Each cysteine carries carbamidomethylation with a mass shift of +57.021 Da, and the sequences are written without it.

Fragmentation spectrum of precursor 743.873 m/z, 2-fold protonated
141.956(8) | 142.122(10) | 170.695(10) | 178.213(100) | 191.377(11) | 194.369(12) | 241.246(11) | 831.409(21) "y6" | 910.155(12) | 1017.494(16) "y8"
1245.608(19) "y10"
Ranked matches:
  IQEVGEPSK[GG]EEK [likely]
  IQEVGEPSKEEK[GG] [unlikely]
These differ only in where the modification sits.
Taxon: Homo sapiens; Neutral mass: 1485.731 Da

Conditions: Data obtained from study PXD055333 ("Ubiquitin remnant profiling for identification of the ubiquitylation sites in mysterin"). The sample was obtained from Homo sapiens. Recorded for this sample: strain: HEK293T; material: cells; genotype: mysterin ATPase mutant (K2426A/K2775A) overexpression; extract: K-ε-GG ubiquitin remnant peptide enrichment. The protease here was trypsin. These are HCD spectra acquired on Orbitrap Fusion Lumos.